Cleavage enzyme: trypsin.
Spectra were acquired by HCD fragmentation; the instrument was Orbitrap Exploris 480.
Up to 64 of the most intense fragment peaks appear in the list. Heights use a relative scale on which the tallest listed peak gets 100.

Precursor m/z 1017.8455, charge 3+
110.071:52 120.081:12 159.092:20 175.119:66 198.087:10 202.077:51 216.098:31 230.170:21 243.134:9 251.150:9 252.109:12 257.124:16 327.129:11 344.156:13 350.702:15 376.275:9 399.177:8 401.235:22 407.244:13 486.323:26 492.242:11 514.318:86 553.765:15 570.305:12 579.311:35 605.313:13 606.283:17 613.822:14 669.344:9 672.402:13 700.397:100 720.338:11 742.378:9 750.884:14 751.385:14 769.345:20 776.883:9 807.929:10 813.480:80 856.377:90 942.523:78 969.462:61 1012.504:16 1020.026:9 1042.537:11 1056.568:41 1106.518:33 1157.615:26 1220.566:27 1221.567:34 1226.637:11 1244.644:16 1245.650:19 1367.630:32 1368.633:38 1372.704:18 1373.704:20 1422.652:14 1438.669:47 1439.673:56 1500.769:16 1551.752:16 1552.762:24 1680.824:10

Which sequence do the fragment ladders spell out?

For the precursor at m/z 1017.8455 in charge state 3+, the neutral mass is 3050.515 Da.

y ions, from the C-terminus, starting at water plus a proton (19.018):
y1 175.119: +156.101 = R
y? 492.242: +317.123 = a gap that may be M + W (this step gives no order)
y? 606.283: +114.041 = N
y? 769.345: +163.062 = Y
y? 856.377: +87.032 = S
y? 969.462: +113.085 = L/I
y? 1106.518: +137.056 = H
y? 1220.566: +114.048 = N
y? 1367.630: +147.064 = F
y? 1438.669: +71.039 = A
y? 1551.752: +113.083 = L/I
Mass difference, last y ion to MH+: 1499.77 = a gap of unknown composition

Start at 1.007 (a proton) and follow the b series from the N-terminus:
b2 401.235: +400.228 = a gap that may be G + N, after taking off the terminal +229.16 (this step gives no order)
b3 514.318: +113.083 = L/I
b4 700.397: +186.079 = W
b5 813.480: +113.083 = L/I
b6 942.523: +129.043 = E
b7 1056.568: +114.045 = N
b8 1157.615: +101.047 = T
b9 1244.644: +87.029 = S
b10 1372.704: +128.060 = Q
b11 1500.769: +128.065 = Q

What the steps support is <gap 400.228>LWLENTSQQLAFNHLSYN<gap 317.123>R; they leave the rest open. L stands for leucine or isoleucine, which have the same mass.

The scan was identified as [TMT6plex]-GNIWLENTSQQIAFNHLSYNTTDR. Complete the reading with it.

400.228 = [TMT6plex]-GN (calculated 400.227)
317.123 = TTD (calculated 317.122)
Its calculated mass is 3050.505 Da, and the precursor gives 3050.515.

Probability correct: 99%
Peak annotations: y1 = 175.119 | y4 = 492.242 | y5 = 606.283 | y6 = 769.345 | y7 = 856.377 | y8 = 969.462 | y9 = 1106.518 | y9^2 = 553.765 | y10 = 1220.566 | y11 = 1367.630 | y12 = 1438.669 | y13 = 1551.752 | b2 = 401.235 | b3 = 514.318 | b4 = 700.397 | b5 = 813.480 | b6 = 942.523 | b7 = 1056.568 | b8 = 1157.615 | b9 = 1244.644 | b10 = 1372.704 | b11 = 1500.769 | b9-H2O = 1226.637 | a3 = 486.323 | a4 = 672.402 | int. NT-H2O = 198.087 | int. NT = 216.098 | int. LE = 243.134 | int. HL = 251.150 | int. NH = 252.109 | int. QQ = 257.124 | int. SQQ = 344.156 | int. FNH = 399.177 | Imm-H = 110.071 | Imm-F = 120.081 | Imm-W = 159.092 | intact tag = 230.170 | y10+i = 1221.567 | b9+i = 1245.650 | y11+i = 1368.633 | b10+i = 1373.704 | y12+i = 1439.673 | y13+i = 1552.762